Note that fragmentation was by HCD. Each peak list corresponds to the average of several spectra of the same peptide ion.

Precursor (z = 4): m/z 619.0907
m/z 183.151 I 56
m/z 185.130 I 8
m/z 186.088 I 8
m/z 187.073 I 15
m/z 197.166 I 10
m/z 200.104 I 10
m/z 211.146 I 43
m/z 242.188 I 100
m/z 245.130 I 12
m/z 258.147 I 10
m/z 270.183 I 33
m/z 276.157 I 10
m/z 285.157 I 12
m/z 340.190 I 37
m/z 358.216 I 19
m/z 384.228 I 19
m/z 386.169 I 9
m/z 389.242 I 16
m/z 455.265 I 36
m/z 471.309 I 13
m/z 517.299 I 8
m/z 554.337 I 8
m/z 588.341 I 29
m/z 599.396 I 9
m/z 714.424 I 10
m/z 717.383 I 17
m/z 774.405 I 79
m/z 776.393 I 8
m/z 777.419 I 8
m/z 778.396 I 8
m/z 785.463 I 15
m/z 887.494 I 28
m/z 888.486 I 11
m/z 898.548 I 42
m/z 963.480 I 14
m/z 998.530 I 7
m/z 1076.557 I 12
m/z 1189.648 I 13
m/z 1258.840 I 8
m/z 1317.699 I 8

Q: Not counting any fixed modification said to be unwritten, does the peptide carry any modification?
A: Yes, modified as follows: carbamidomethylation on the N-terminus.

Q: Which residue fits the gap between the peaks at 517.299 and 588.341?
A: The peaks are 71.042 apart, matching alanine (A) with residue mass 71.037.

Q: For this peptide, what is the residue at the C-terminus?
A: Lysine, K.

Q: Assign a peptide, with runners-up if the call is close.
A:
- [Carbamidomethyl]-LVNAVQQDVHAILQLGEAQIEK | 99%

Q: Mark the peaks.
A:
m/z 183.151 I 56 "?"
m/z 185.130 I 8 "internal-AI"
m/z 186.088 I 8 "internal-NA"
m/z 187.073 I 15 "internal-GE"
m/z 197.166 I 10 "?"
m/z 200.104 I 10 "internal-AQ"
m/z 211.146 I 43 "?"
m/z 242.188 I 100 "a(2)"
m/z 245.130 I 12 "?"
m/z 258.147 I 10 "y(2)-H2O"
m/z 270.183 I 33 "b(2)"
m/z 276.157 I 10 "y(2)"
m/z 285.157 I 12 "internal-VNA"
m/z 340.190 I 37 "?"
m/z 358.216 I 19 "?"
m/z 384.228 I 19 "b(3)"
m/z 386.169 I 9 "internal-GEAQ"
m/z 389.242 I 16 "y(3)"
m/z 455.265 I 36 "b(4)"
m/z 471.309 I 13 "?"
m/z 517.299 I 8 "y(4)"
m/z 554.337 I 8 "b(5)"
m/z 588.341 I 29 "y(5)"
m/z 599.396 I 9 "?"
m/z 714.424 I 10 "?"
m/z 717.383 I 17 "y(6)"
m/z 774.405 I 79 "y(7)"
m/z 776.393 I 8 "?"
m/z 777.419 I 8 "?"
m/z 778.396 I 8 "?"
m/z 785.463 I 15 "?"
m/z 887.494 I 28 "y(8)"
m/z 888.486 I 11 "y(8) iso1"
m/z 898.548 I 42 "?"
m/z 963.480 I 14 "?"
m/z 998.530 I 7 "y(9)-NH3"
m/z 1076.557 I 12 "?"
m/z 1189.648 I 13 "?"
m/z 1258.840 I 8 "?"
m/z 1317.699 I 8 "?"

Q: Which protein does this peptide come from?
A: RNA polymerase-associated protein RapA (rapA, P60240), residues 876 to 897.

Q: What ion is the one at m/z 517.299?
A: m/z 517.299 = y(4); the last 4 residues (QIEK), charge 1+.

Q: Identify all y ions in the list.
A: y2, y3, y4, y5, y6, y7 and y8.

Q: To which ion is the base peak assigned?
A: Peak at m/z 242.188, assigned a(2): the first 2 residues (LV), charge 1+, minus CO.